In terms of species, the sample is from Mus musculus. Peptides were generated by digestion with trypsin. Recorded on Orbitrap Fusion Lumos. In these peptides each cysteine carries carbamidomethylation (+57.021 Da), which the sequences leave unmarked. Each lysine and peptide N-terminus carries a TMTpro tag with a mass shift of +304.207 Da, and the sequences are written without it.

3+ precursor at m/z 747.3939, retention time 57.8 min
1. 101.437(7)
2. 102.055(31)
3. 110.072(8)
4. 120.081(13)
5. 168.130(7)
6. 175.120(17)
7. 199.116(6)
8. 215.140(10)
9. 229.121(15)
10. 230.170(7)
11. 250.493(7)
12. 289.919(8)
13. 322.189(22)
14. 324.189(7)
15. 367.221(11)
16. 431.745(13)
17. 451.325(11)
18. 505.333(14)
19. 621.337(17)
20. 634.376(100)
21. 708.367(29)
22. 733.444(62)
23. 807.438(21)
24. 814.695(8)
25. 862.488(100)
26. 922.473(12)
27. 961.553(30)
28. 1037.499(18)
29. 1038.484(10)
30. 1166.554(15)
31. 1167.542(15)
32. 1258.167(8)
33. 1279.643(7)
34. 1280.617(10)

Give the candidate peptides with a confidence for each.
{"SLEVEVLEDDVSAVEFR": 0.99}

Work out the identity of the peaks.
175.120 y1 | 322.189 y2 | 621.337 y5 | 708.367 y6 | 807.438 y7 | 922.473 y8 | 1037.499 y9 | 505.333 b2 | 634.376 b3 | 733.444 b4 | 862.488 b5 | 961.553 b6 | 229.121 int. EV | 102.055 immonium E | 120.081 immonium F

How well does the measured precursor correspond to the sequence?
The error is +2.4 ppm relative to the theoretical m/z of 747.3921.